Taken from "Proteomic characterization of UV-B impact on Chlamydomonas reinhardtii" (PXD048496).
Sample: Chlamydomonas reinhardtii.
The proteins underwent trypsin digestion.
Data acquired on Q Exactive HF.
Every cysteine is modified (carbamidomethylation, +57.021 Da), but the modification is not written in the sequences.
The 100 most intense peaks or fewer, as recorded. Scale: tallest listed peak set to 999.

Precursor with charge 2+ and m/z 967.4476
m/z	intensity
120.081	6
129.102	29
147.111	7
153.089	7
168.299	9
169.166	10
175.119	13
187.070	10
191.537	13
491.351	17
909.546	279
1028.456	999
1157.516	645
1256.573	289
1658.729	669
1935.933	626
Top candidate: KFSWEVEPSYCFQAR
Match probability: 0.90
Error: -1.1 ppm
Explained intensity: 72%
Backbone bonds with an ion: 5 of 14
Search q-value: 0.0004
Precursor neutral mass: 1932.881 Da
Interpreted peaks: 175.12 -> y1; 1028.46 -> y8; 1157.52 -> y9; 1256.57 -> y10; 1658.73 -> y13; 120.08 -> imm. F